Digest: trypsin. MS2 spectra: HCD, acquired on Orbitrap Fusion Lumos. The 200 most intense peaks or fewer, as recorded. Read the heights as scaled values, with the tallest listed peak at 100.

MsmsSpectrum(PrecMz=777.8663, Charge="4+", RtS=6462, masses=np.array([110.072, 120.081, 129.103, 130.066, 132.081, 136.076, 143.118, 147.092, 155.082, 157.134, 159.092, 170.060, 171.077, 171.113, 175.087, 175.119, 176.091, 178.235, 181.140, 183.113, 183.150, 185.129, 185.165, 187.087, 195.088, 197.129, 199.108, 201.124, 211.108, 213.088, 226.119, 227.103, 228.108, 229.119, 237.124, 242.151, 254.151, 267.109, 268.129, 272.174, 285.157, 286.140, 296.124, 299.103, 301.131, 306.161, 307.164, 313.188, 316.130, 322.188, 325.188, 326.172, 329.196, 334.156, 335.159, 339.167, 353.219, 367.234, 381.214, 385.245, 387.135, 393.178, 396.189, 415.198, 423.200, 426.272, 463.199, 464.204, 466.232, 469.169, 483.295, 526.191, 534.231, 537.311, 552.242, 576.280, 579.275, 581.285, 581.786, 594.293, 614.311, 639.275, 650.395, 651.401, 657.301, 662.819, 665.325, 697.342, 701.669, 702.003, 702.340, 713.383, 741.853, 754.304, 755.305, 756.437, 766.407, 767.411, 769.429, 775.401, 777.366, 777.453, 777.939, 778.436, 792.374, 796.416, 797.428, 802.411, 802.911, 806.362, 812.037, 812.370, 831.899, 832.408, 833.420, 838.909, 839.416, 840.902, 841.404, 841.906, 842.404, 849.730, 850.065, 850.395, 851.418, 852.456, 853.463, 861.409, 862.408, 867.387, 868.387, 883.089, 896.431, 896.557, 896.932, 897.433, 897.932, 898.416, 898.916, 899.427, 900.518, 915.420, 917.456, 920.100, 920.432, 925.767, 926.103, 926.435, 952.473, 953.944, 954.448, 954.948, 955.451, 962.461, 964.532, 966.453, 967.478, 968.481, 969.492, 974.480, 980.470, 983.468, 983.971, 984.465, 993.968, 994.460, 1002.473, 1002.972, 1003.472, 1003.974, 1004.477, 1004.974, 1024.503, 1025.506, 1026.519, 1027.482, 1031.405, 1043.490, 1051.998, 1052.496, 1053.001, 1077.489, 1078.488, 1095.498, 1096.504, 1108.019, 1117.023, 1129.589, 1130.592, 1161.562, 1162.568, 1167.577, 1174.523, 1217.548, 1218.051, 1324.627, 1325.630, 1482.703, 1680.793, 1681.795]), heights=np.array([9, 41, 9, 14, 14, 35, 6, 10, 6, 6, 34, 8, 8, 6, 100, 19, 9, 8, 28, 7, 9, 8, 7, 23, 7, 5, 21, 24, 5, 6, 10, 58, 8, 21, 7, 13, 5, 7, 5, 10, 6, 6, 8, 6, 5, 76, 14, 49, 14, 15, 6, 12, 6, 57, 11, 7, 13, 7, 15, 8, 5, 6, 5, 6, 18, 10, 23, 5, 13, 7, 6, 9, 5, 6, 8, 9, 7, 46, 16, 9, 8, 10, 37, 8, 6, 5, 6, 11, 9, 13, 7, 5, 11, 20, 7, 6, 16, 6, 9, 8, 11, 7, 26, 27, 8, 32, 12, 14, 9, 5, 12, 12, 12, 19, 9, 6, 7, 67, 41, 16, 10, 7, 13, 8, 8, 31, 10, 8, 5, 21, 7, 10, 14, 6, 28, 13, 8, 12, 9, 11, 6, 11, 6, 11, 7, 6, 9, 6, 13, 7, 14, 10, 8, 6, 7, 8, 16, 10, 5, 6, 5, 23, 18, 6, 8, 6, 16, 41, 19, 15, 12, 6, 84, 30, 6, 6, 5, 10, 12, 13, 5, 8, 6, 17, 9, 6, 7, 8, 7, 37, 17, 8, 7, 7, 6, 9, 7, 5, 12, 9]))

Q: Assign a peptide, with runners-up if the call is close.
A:
1. FWEVISDEHGIDPTGTYHGDSDLQLDR[Label:13C(6)] [99%]

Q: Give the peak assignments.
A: 181.140 y(1)+, 537.311 y(4)+, 650.395 y(5)+, 852.456 y(7)+, 967.478 y(8)+, 1024.503 y(9)+, 1161.562 y(10)+, 581.285 y(10)++, 1324.627 y(11)+, 662.819 y(11)++, 1482.703 y(13)+, 741.853 y(13)++, 792.374 y(14)++, 1680.793 y(15)+, 840.902 y(15)++, 898.416 y(16)++, 983.468 y(18)++, 1051.998 y(19)++, 701.669 y(19)+++, 1217.548 y(22)++, 812.037 y(22)+++, 849.730 y(23)+++, 925.767 y(25)+++, 334.156 b(2)+, 463.199 b(3)+, 831.899 y(15)-H2O++, 1043.490 y(19)-NH3++, 306.161 a(2)+, 143.118 int GI-CO, 171.113 int GI, 183.113 int IS-H2O, 195.088 int HG, 199.108 int PT, 201.124 int IS, 211.108 int EV-H2O, 213.088 int DP, 229.119 int EV, 242.151 int LQ, 267.109 int EH, 286.140 int GID, 301.131 int YH, 316.130 int WE, 326.172 int IDP, 415.198 int WEV, 423.200 int HGID, 469.169 int SDEH, 657.301 int PTGTYH, 110.072 imm H, 120.081 imm F, 136.076 imm Y, 159.092 imm W, 307.164 a(2)+ isotope, 335.159 b(2)+ isotope, 464.204 b(3)+ isotope, 581.786 y(10)++ isotope, 651.401 y(5)+ isotope, 702.003 y(19)+++ isotope, 702.340 y(19)+++ 2nd isotope, 812.370 y(22)+++ isotope, 841.404 y(15)++ isotope, 841.906 y(15)++ 2nd isotope, 842.404 y(15)++ 3rd isotope, 850.065 y(23)+++ isotope, 850.395 y(23)+++ 2nd isotope, 853.463 y(7)+ isotope, 898.916 y(16)++ isotope, 926.103 y(25)+++ isotope, 926.435 y(25)+++ 2nd isotope, 968.481 y(8)+ isotope, 969.492 y(8)+ 2nd isotope, 983.971 y(18)++ isotope, 984.465 y(18)++ 2nd isotope, 1025.506 y(9)+ isotope, 1052.496 y(19)++ isotope, 1053.001 y(19)++ 2nd isotope, 1162.568 y(10)+ isotope, 1218.051 y(22)++ isotope, 1325.630 y(11)+ isotope, 1681.795 y(15)+ isotope

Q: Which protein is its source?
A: Tubulin beta chain (TUBB, P07437), residues 20 to 46.